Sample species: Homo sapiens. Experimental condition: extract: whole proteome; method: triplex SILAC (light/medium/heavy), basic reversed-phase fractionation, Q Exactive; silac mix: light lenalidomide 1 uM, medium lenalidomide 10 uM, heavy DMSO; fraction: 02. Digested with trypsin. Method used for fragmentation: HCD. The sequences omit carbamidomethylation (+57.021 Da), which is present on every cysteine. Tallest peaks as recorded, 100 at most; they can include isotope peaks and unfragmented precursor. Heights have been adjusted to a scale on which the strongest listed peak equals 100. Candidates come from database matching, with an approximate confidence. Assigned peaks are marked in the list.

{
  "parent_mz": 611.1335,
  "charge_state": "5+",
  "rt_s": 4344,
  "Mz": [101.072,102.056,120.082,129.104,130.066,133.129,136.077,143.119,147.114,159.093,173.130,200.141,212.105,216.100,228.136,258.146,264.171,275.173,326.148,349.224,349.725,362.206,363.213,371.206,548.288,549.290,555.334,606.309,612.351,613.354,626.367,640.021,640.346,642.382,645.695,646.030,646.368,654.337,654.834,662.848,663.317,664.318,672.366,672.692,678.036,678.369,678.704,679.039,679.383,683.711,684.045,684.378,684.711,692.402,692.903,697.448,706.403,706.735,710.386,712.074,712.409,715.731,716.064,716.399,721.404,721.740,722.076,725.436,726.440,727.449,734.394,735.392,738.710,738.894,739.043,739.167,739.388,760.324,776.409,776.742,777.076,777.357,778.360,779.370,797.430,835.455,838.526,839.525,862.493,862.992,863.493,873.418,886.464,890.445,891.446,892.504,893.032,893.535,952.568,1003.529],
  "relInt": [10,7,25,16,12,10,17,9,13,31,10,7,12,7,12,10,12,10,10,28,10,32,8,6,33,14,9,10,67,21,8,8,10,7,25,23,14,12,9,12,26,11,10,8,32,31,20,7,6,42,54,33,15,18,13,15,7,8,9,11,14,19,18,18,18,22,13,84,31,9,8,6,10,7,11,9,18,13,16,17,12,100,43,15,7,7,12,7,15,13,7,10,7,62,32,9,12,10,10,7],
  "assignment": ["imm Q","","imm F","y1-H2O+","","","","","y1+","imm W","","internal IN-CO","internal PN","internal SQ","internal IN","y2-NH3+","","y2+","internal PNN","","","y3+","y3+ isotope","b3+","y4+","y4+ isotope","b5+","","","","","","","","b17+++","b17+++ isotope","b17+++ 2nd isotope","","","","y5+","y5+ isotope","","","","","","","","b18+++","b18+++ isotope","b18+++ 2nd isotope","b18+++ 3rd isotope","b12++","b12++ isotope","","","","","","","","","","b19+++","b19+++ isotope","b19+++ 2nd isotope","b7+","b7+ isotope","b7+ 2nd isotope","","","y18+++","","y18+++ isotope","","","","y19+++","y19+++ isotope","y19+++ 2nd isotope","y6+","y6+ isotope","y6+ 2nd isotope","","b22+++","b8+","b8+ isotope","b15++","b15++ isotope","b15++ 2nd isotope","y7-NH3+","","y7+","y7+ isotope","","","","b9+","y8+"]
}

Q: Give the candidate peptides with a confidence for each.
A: VDRLAGIINFQRPKDPNNLLNDWSQK
ID confidence: secure